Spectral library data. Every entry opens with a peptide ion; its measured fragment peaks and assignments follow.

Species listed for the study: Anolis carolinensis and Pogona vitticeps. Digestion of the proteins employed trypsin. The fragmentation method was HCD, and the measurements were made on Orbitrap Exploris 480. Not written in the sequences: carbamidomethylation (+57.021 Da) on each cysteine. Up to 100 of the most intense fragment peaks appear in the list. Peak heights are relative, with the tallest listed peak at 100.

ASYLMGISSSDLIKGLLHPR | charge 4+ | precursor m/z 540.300
110.072   8% imm(H);
113.071   10%;
120.081   7%;
122.974   5%;
129.103   16%;
131.082   13% a2;
136.076   95% imm(Y);
136.802   5%;
143.118   43% int. GI-CO;
159.077   13% b2;
169.134   13%;
171.114   9% int. GI;
189.070   14% int. MG;
217.138   15%;
223.108   6% int. SY-CO;
226.099   14%;
249.161   24% int. YL-CO;
251.104   10% int. SY;
271.293   5%;
272.173   21% y2;
277.156   8% int. YL;
302.154   11% int. LMG;
304.130   37% b3-H2O;
322.141   19% b3;
364.186   5% int. SYL;
409.232   13% y3;
410.762   7% y7²⁺;
435.225   6% b4;
467.308   5% y8²⁺;
490.219   6%;
522.317   7% y4;
523.844   7% y9²⁺;
533.980   5%;
624.877   9% y11²⁺;
625.377   11% y11²⁺+i;
638.331   14%;
668.394   20% y12²⁺;
669.406   7%;
692.420   44% y6;
702.900   6% y13-H2O²⁺;
703.409   7%;
711.907   100% y13²⁺;
768.458   8% y14²⁺;
796.962   52% y15²⁺;
820.519   36% y7;
862.482   17% y16²⁺;
933.605   11% y8;
1239.795   6%
ID confidence: 99%

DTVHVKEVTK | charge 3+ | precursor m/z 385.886
110.072   51% imm(H);
126.056   9%;
127.087   18%;
129.066   11%;
129.103   66% y1-H2O;
130.087   26% y1-NH3;
131.082   12%;
144.066   54%;
147.113   46% y1;
166.063   17%;
169.135   13%;
171.077   11%;
173.129   22% int. TV-CO;
189.088   57% a2;
197.129   11%;
199.072   7% b2-H2O;
201.125   8% int. TV;
204.755   8%;
209.141   13% int. VH-CO;
217.083   15% b2;
220.109   8%;
226.104   22%;
230.150   10% y2-H2O;
237.136   44% int. VH;
248.161   34% y2;
249.663   11%;
267.117   10%;
284.696   8%;
301.187   9%;
306.197   9%;
336.200   17%;
347.231   19% y3;
347.541   8% y9³⁺;
350.872   10%;
357.212   15% int. VKE;
364.546   8%;
364.720   8%;
411.748   8% y7-H2O²⁺;
412.243   11% y7-NH3²⁺;
415.267   27%;
420.754   100% y7²⁺;
424.625   7%;
425.749   10%;
458.265   9% y4-H2O;
461.284   14% y8-H2O²⁺;
470.286   48% y8²⁺;
476.271   29% y4;
520.811   15% y9²⁺;
525.797   11%;
529.311   22%;
575.336   9%;
604.367   28% y5;
694.399   12%;
703.440   43% y6;
704.431   10%;
840.501   10% y7
ID confidence: 99%

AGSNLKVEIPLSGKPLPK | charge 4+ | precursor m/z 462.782
129.066   28% b2;
129.103   71% y1-H2O;
147.114   15% y1;
154.267   5%;
183.151   29% int. IP-CO;
211.145   16% int. IP;
215.137   6%;
226.108   14%;
226.155   11% y2-H2O;
227.654   6% y4²⁺;
229.119   7% int. VE;
242.185   8% int. LK;
244.167   49% y2;
259.102   7% int. GSN;
313.199   10%;
363.732   13% y7²⁺;
399.236   6%;
402.197   7%;
420.272   8% y8²⁺;
441.261   7%;
454.304   36% y4;
459.792   16% y9-H2O²⁺;
468.799   59% y9²⁺;
483.296   29% int. PLSGK;
582.407   8% y5;
583.392   8%;
593.026   12% y17³⁺;
599.362   11%;
639.415   22% y6;
671.383   14%;
693.428   16%;
697.416   7%;
726.454   100% y7;
728.394   34%;
784.457   18%;
799.433   28% b8;
823.478   6%;
839.535   34% y8;
841.478   50%;
936.595   46% y9
ID confidence: 99%

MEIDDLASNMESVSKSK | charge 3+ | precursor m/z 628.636
120.081   16%;
124.272   11%;
127.087   19%;
127.731   12%;
129.103   82% y1-H2O;
136.076   37%;
147.114   12% y1;
148.060   12%;
166.562   10%;
169.135   23%;
179.894   11%;
188.075   37%;
197.130   15%;
201.124   20% int. ID-CO;
216.135   19% y2-H2O;
226.092   37%;
226.156   24%;
227.103   16%;
229.120   23% int. ID;
233.097   100% a2;
234.146   22% y2;
261.091   100% b2;
311.121   10%;
344.146   66% int. IDD;
415.185   15% int. DDLA;
435.277   12%;
449.273   37% y4;
517.843   26%;
614.687   15%;
635.371   44% y6;
639.424   23%;
640.828   18% y12²⁺;
698.346   16% y13²⁺;
749.387   15%;
755.862   25% y14²⁺;
764.421   50% y7;
787.060   16%;
812.913   23%;
834.229   20%;
895.473   24% y8;
947.317   17%;
1009.501   16% y9;
1096.534   70% y10;
1150.554   15% y11-NH3;
1167.572   43% y11;
1238.676   13%
ID confidence: 90%

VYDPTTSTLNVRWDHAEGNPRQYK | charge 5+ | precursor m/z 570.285
110.072   9% imm(H);
129.103   52% y1-H2O;
130.087   12% y1-NH3;
136.076   100% imm(Y);
147.114   12% y1;
157.098   6%;
157.134   20%;
171.114   22% int. PT-CO;
175.108   7%;
185.093   27% int. DP-CO;
185.129   6%;
199.108   11% int. PT;
213.088   9% int. DP;
218.152   13%;
233.096   6%;
235.145   73% a2;
251.104   7% int. YD-CO;
263.140   14% b2;
279.100   16% int. YD;
296.126   10% int. DPT-H2O;
314.135   8% int. DPT;
378.167   14% b3;
494.851   15% y21⁵⁺;
495.054   9% y21⁵⁺+i;
523.781   9%;
524.031   12%;
531.773   8% y9²⁺;
543.782   6%;
544.314   5%;
552.304   5%;
552.553   7%;
561.290   5%;
563.298   5%;
565.556   6%;
565.805   8%;
567.980   5%;
574.530   6%;
578.793   6%;
581.307   7%;
585.298   9%;
585.542   6%;
588.374   6%;
589.379   7%;
600.302   19% y10²⁺;
609.311   6%;
609.561   7%;
609.812   7%;
614.315   9%;
618.314   42%;
618.564   47%;
623.978   10% y15³⁺;
633.815   12%;
638.560   6%;
641.333   7%;
642.821   5%;
655.344   8%;
655.545   6%;
655.675   14%;
661.674   21% y16³⁺;
665.877   6%;
670.363   7%;
687.356   7%;
691.385   12% y5;
692.367   8%;
695.356   22% y17³⁺;
698.034   8%;
698.372   36%;
699.411   6%;
715.350   7%;
717.432   11%;
718.695   9%;
723.863   8%;
724.365   55% y18³⁺;
731.897   6%;
736.061   6%;
746.047   7%;
752.051   7%;
752.378   17%;
758.048   67% y19³⁺;
779.728   8%;
785.729   10%;
791.733   48% y20³⁺;
795.062   11%;
799.419   8%;
824.088   13% y21³⁺;
824.410   20%;
824.730   6%;
862.456   16% y7;
863.441   6%;
878.951   5%;
935.462   11% y15²⁺;
972.493   5%;
991.501   18% y8;
992.021   8%;
1042.535   7% y17²⁺;
1062.540   8% y9;
1073.550   7%;
1086.054   12% y18²⁺;
1086.541   22%;
1136.564   7% y19²⁺
ID confidence: 99%

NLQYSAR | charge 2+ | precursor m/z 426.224
110.071   3%;
110.649   2%;
115.087   3%;
119.561   2%;
120.081   5%;
127.087   5%;
129.103   4%;
136.076   5% imm(Y);
141.103   8%;
155.119   12%;
158.094   4% y1-NH3;
175.119   18% y1;
183.113   20%;
194.521   2%;
200.140   82% a2;
200.701   2%;
210.389   2%;
211.108   5% b2-NH3;
226.114   3%;
226.154   2%;
228.136   10% b2;
229.130   3% y2-NH3;
242.151   4% int. LQ;
246.127   2%;
246.157   4% y2;
247.110   4%;
264.135   3% int. QY-CO;
292.130   3% int. QY;
303.655   8% y5-H2O²⁺;
304.149   4% y5-NH3²⁺;
316.161   4% y3-NH3;
322.141   3% int. YSA;
333.189   20% y3;
339.173   2%;
346.770   2%;
356.194   7% b3;
374.196   5%;
390.208   3%;
408.202   3%;
409.198   4%;
417.220   4% precursor-H2O²⁺;
478.249   3%;
496.184   2%;
496.253   70% y4;
606.303   9% y5-H2O;
607.287   28% y5-NH3;
624.196   2%;
624.311   100% y5;
698.361   5%;
737.398   6% y6;
747.378   65%
ID confidence: 99%